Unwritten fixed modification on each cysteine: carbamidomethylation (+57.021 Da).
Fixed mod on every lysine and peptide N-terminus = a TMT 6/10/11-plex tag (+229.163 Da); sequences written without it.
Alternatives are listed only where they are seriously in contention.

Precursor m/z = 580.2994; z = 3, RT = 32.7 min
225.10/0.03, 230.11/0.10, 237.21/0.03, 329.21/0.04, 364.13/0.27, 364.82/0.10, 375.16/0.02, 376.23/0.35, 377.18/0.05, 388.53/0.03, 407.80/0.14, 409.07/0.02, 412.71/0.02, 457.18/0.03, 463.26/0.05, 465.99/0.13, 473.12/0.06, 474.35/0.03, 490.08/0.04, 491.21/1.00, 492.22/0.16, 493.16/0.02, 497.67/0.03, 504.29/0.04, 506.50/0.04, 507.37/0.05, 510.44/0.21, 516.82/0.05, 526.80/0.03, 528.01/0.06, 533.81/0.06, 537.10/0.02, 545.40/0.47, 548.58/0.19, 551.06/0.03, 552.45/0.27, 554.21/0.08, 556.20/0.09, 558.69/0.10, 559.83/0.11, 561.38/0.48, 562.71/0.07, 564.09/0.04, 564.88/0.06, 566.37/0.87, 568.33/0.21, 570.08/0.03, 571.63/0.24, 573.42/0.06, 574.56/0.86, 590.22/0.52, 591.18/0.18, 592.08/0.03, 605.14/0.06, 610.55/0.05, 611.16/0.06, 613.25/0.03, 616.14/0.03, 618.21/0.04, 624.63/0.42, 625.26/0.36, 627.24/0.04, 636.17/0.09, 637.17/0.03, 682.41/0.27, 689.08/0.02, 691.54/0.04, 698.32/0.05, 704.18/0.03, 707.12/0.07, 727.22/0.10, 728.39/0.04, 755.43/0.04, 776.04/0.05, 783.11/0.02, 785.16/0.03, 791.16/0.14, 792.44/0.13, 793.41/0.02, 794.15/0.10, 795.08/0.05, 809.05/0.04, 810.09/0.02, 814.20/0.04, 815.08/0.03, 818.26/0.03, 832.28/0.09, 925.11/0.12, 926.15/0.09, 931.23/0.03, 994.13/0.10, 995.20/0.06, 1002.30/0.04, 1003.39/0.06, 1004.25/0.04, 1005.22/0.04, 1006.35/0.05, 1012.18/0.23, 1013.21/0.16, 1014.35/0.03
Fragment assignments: 376.23 y1 +K, 491.21 y2 +D, 590.22 y3 +V, 727.22 y4 +H, 364.13 y4^2+, 407.80 y5^2+ +S, 552.45 y8^2+ +ASM, 465.99 y10^3+ +YE, 636.17 b3 +NYE, 707.12 b4 +A, 794.15 b5 +S, 925.11 b6 +M, 1012.18 b7 +S, 624.63 b9^2+ +HV, 682.41 b10^2+ +D, 566.37 b8-H2O^2+, 574.56 precursor-H2O^3+, 377.18 y1 iso1, 492.22 y2 iso1, 591.18 y3 iso1, 637.17 b3 iso1, 728.39 y4 iso1, 795.08 b5 iso1, 926.15 b6 iso1, 1013.21 b7 iso1
Candidates, best first:
- NYEASMSHVDK - 0.99
Molecular formula: C69[13C]8H121N17[15N]2O24S; Precursor error: +0.1 ppm; Explained intensity: 55%; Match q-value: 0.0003; Protein: Inositol polyphosphate-5-phosphatase A (Inpp5a, Q7TNC9); Residues: 60-70; Observed mass: 1737.876 Da

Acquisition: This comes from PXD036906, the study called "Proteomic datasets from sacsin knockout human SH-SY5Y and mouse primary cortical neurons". The sample was prepared from Mus musculus. The study asks how loss of sacsin, the protein mutated in the inherited cerebellar ataxia ARSACS, causes cellular deficits. Sacsin knockout and wild type human SH-SY5Y cells and mouse primary cortical neurons were profiled by proteome, phosphoproteome, kinome and surfaceome analyses. The single run here is a TMT-multiplexed primary neuron proteome search result that combines both genotypes. Digestion enzyme: trypsin. Fragmented using CID. Fragment m/z values are accurate only to about 0.5.